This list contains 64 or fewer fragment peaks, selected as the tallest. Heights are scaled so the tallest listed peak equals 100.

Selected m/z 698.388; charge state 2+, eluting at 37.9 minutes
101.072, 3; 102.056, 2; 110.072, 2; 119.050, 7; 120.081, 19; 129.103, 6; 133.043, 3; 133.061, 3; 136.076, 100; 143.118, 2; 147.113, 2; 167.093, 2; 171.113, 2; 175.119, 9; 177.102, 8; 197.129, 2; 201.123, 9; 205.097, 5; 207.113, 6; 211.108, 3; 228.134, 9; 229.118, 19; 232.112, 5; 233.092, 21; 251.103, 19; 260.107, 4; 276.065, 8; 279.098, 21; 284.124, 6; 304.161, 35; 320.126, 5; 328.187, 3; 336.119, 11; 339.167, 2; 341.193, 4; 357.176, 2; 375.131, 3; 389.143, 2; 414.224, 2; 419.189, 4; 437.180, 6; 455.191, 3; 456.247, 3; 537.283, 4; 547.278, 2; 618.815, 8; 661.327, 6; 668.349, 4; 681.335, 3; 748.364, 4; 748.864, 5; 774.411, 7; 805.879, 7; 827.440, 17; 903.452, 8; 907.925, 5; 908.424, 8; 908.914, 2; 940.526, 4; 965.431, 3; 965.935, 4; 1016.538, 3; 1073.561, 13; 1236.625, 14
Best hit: VEVQLPELFH[+57.0215]K
Chance of being right: 0.75
Runners-up: none of these [0.25]
Neutral mass: 1394.761 Da
Ion assignments: {"imm. Q": 101.07, "imm. E": 102.06, "imm. H": 110.07, "imm. F": 120.08, "y1-H2O": 129.10, "y1": 147.11, "a2": 201.12, "b2-H2O": 211.11, "b2": 229.12, "b3": 328.19, "y2": 341.19, "y6^2+": 414.22, "b4": 456.25, "y6": 827.44, "y7": 940.53}

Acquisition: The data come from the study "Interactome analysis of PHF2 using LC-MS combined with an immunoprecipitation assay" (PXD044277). The sample comes from Homo sapiens. Conditions of this sample: strain: HepG2; material: cells; genotype: overexpression of Flag/SBP-tagged PHF2; extract: anti-Flag affinity pull-down; treatment: bait: Flag/SBP-PHF2. Peptides were produced with trypsin as the protease. The instrument was Q Exactive, and the fragmentation method was HCD.